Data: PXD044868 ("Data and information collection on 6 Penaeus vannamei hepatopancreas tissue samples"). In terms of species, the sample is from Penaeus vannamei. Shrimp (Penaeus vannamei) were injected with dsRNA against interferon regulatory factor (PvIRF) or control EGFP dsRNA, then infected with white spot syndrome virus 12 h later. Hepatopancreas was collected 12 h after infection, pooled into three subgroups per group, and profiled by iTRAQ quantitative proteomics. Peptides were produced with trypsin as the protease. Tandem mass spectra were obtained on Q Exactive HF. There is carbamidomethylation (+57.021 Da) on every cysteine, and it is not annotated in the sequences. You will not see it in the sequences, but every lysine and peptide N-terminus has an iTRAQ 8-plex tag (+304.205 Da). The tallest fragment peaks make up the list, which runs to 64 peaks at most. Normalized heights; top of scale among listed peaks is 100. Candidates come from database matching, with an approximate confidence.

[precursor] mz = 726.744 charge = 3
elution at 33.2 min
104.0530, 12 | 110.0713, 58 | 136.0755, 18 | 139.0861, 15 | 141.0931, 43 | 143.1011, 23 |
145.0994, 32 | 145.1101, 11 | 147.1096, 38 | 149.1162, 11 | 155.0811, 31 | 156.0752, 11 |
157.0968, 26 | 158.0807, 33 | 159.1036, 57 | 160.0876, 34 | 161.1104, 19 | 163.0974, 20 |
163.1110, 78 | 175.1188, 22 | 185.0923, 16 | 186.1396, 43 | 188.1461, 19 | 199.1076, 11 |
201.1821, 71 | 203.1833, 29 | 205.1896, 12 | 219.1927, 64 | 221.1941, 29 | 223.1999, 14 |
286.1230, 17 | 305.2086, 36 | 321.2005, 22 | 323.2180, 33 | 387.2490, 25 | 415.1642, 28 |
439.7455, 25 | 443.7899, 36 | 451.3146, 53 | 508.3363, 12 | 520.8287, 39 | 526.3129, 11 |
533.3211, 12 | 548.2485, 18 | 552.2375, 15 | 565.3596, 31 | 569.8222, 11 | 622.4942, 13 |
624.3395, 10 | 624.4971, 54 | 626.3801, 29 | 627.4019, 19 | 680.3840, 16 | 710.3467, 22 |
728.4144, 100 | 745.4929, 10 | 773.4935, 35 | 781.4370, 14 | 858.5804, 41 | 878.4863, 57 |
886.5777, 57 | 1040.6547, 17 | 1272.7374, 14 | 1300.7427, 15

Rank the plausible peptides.
RVAAALPGMEPTDNK (firm)

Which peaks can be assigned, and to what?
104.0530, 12 immonium M | 110.0713, 58 ? | 136.0755, 18 ? | 139.0861, 15 ? | 141.0931, 43 ? | 143.1011, 23 ? |
145.0994, 32 ? | 145.1101, 11 ? | 147.1096, 38 ? | 149.1162, 11 ? | 155.0811, 31 ? | 156.0752, 11 ? |
157.0968, 26 ? | 158.0807, 33 ? | 159.1036, 57 ? | 160.0876, 34 ? | 161.1104, 19 ? | 163.0974, 20 ? |
163.1110, 78 ? | 175.1188, 22 ? | 185.0923, 16 ? | 186.1396, 43 ? | 188.1461, 19 ? | 199.1076, 11 ? |
201.1821, 71 ? | 203.1833, 29 ? | 205.1896, 12 ? | 219.1927, 64 ? | 221.1941, 29 ? | 223.1999, 14 ? |
286.1230, 17 int(PGM) | 305.2086, 36 ? | 321.2005, 22 ? | 323.2180, 33 ? | 387.2490, 25 b(5)(2+) | 415.1642, 28 int(PGME) |
439.7455, 25 y(5)(2+) | 443.7899, 36 b(6)(2+) | 451.3146, 53 y(1) | 508.3363, 12 ? | 520.8287, 39 b(8)(2+) | 526.3129, 11 ? |
533.3211, 12 ? | 548.2485, 18 ? | 552.2375, 15 ? | 565.3596, 31 y(2) | 569.8222, 11 ? | 622.4942, 13 ? |
624.3395, 10 ? | 624.4971, 54 ? | 626.3801, 29 ? | 627.4019, 19 ? | 680.3840, 16 y(3) | 710.3467, 22 ? |
728.4144, 100 ? | 745.4929, 10 a(5) | 773.4935, 35 b(5) | 781.4370, 14 y(4) | 858.5804, 41 a(6) | 878.4863, 57 y(5) |
886.5777, 57 b(6) | 1040.6547, 17 b(8) | 1272.7374, 14 a(10) | 1300.7427, 15 b(10)

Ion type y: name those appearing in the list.
y1, y2, y3, y4 and y5.

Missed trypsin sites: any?
The missed-cleavage count is 1, with no cut after R1.